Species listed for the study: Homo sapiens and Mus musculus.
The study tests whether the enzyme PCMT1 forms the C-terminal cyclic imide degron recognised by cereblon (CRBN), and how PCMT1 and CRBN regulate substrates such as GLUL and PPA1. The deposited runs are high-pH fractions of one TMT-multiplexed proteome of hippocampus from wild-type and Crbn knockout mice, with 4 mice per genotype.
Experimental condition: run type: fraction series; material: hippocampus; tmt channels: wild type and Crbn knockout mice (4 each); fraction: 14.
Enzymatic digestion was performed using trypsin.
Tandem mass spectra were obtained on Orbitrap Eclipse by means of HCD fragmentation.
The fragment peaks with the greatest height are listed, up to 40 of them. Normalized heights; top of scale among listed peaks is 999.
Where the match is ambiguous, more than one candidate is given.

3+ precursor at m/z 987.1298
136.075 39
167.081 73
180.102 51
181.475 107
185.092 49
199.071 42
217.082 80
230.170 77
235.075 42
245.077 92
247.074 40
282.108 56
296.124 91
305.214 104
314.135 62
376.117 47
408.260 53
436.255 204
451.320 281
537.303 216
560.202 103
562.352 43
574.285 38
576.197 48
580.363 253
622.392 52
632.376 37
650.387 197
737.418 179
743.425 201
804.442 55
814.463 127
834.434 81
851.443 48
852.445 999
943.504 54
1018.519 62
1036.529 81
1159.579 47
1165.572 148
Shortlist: {"(+304.21)-MTLSDPSEMDELM(+15.99)SEEAYEK(+304.21)": 0.60, "(+304.21)-MTLSDPSEM(+15.99)DELMSEEAYEK(+304.21)": 0.35}
Localization is not certain.
Source protein: Glycine cleavage system H protein, mitochondrial (Gcsh, Q91WK5)
Protein positions: 144-163
Taxon: Mus musculus
Matched peaks (first sequence): b5 = 852.445, y1 = 451.320, y2 = 580.363, b2 = 537.303, b1 = 436.255, y3 = 743.425, b3 = 650.387, b4 = 737.418, b8 = 1165.572, y4 = 814.463, intact tag = 305.214, int(PSEMD) = 560.202, int(DE) = 245.077, int(PSE-H2O) = 296.124, b5-H2O = 834.434, b7 = 1036.529, int(SE) = 217.082, int(PS-H2O) = 167.081, b7-H2O = 1018.519, int(PSE) = 314.135, y5 = 943.504, a1 = 408.260, a3 = 622.392, int(PS) = 185.092, y7 = 1159.579, int(EMD) = 376.117, y2-H2O = 562.352, int(SE-H2O) = 199.071, int(M(+15.99)S) = 235.075, int(MD) = 247.074, Y immonium = 136.075, b3-H2O = 632.376